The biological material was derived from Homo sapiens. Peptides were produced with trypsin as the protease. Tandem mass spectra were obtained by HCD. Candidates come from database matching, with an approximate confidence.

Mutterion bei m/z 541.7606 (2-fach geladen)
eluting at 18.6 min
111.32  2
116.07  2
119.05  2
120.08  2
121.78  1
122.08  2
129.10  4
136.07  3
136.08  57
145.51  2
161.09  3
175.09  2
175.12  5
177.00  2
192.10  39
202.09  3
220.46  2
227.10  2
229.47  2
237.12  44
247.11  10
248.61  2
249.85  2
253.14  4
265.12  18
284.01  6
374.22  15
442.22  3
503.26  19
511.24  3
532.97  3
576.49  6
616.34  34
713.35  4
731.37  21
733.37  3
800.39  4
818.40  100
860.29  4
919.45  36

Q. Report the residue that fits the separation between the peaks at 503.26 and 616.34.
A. They sit 113.08 apart, and that matches leucine or isoleucine (L/I) (residue mass 113.08).

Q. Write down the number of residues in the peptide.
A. Its length is 9 residues.

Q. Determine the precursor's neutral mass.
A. 1081.507 Da = 2 × (m/z − 1.00728).

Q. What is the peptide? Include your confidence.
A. YTSDLEQAR (0.99)

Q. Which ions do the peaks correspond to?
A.
y(1)	175.12
y(3)	374.22
y(4)	503.26
y(5)	616.34
y(6)	731.37
y(7)	818.40
y(8)	919.45
b(2)	265.12
y(7)-H2O	800.39
b(2)-H2O	247.11
a(2)	237.12
immonium Y	136.08

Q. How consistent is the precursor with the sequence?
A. +2.4 ppm, based on a calculated m/z of 541.7593.

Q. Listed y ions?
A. y1, y3, y4, y5, y6, y7 and y8.

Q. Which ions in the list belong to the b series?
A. b2.